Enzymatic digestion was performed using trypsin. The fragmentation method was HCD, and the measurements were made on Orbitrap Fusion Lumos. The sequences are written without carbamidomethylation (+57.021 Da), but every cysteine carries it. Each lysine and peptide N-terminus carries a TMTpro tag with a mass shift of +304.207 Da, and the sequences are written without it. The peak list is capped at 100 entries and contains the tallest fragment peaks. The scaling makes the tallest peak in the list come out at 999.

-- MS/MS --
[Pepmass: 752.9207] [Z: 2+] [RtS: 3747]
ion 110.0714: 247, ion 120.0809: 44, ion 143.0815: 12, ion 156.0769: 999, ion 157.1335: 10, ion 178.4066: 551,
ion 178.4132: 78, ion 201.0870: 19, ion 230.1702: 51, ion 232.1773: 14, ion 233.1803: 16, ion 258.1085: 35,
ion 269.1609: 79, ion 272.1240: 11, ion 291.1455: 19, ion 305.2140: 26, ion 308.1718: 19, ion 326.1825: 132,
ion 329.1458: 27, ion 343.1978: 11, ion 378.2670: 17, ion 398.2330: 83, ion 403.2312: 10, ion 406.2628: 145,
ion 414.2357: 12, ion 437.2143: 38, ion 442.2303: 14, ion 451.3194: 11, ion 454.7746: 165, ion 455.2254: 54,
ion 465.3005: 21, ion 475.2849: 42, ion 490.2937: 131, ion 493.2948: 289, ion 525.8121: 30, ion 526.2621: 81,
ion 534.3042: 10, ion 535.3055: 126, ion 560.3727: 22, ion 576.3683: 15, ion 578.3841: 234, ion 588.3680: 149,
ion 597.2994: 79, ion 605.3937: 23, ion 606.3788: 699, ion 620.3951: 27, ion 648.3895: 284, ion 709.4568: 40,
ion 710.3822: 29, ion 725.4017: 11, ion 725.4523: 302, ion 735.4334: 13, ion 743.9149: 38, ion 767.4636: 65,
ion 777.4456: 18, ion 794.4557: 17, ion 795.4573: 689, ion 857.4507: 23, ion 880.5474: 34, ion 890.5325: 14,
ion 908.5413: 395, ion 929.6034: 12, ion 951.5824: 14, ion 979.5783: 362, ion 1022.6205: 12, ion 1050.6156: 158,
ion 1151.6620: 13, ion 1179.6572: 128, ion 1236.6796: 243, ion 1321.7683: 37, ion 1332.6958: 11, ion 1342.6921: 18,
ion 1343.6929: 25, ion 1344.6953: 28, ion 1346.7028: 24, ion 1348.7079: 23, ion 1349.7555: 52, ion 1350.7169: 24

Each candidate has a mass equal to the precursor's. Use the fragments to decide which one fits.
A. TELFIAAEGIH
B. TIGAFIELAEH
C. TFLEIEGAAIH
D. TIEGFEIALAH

TELFIAAEGIH, option A. Matching b and y ions: 18 for A, 4 for B, 9 for C and 5 for D.

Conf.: high, 99%
What each peak is: 156.0769 [y1], 795.4573 [b4], 908.5413 [b5], 979.5783 [b6], 648.3895 [b3], 110.0714 [imm. H], 1236.6796 [b9], 1050.6156 [b7], 406.2628 [b1], 326.1825 [y3], 1179.6572 [b8], 535.3055 [b2], 526.2621 [y5], 597.2994 [y6], 269.1609 [y2], 767.4636 [a4], 455.2254 [y4], 1349.7555 [b10], 120.0809 [imm. F], 743.9149 [p-H2O++], 437.2143 [y4-H2O], 1321.7683 [a10], 258.1085 [internal-AEG], 880.5474 [a5], 710.3822 [y7], 620.3951 [a3], 329.1458 [internal-AAEG], 305.2140 [intact tag], 857.4507 [y8], 201.0870 [internal-AE], 308.1718 [y3-H2O], 777.4456 [b4-H2O], 378.2670 [a1], 890.5325 [b5-H2O], 951.5824 [a6], 1151.6620 [a8], 143.0815 [internal-AA], 1022.6205 [a7], 272.1240 [internal-AAE], 403.2312 [internal-FIAA]